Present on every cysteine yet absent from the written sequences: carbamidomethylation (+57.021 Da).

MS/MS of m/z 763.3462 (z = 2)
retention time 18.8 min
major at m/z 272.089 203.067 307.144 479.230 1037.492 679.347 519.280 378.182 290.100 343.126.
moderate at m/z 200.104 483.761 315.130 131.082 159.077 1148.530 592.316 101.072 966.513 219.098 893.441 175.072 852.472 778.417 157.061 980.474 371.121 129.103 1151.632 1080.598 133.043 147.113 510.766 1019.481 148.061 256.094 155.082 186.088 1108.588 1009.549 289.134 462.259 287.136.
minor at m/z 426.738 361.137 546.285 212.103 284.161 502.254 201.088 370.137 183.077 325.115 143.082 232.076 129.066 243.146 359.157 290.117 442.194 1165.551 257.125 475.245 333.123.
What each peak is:
| m/z | ion |
|---|---|
| 147.113 | y1+ +K |
| 307.144 | y2+ +C |
| 378.182 | y3+ +A |
| 479.230 | y4+ +T |
| 592.316 | y5+ +L |
| 679.347 | y6+ +S |
| 778.417 | y7+ +V |
| 893.441 | y8+ +D |
| 980.474 | y9+ +S |
| 1037.492 | y10+ +G |
| 1165.551 | y11+ +Q |
| 203.067 | b2+ +SD |
| 290.100 | b3+ +S |
| 361.137 | b4+ +A |
| 129.103 | y1-H2O+ |
| 289.134 | y2-H2O+ |
| 290.117 | y2-NH3+ |
| 1019.481 | y10-H2O+ |
| 1148.530 | y11-NH3+ |
| 272.089 | b3-H2O+ |
| 343.126 | b4-H2O+ |
| 175.072 | a2+ |
| 131.082 | internal SA-CO |
| 159.077 | internal SA |
| 186.088 | internal QG |
| 200.104 | internal AQ |
| 232.076 | internal AC |
| 257.125 | internal AQG |
| 287.136 | internal SAQ |
| 333.123 | internal TAC |
| 359.157 | internal GSDV |
| 101.072 | immonium Q |
| 133.043 | immonium C(cam) |
Matches:
1. SDSAQGSDVSLTACK | confident
Mods: only the fixed ones
Theoretical neutral mass: 1524.6726 Da
Precursor mass error: +3.4 ppm
Intensity explained: 68%
Bond coverage: 13 of 14
Protein match: HLA class I histocompatibility antigen, A alpha chain (HLA-A, P04439)
Order not shown by the fragments: S1-D2

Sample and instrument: Source species: Homo sapiens. Conditions of this sample: strain: EBV-transformed B-lymphoblastoid cell line; material: cells; medium: RPMI with 10% fetal calf serum; extract: HLA-DQ bound peptides, anti-DQ affinity purification and acid elution; method: nano-LC C18, Q Exactive data-dependent acquisition, positive mode. Fragmented by HCD.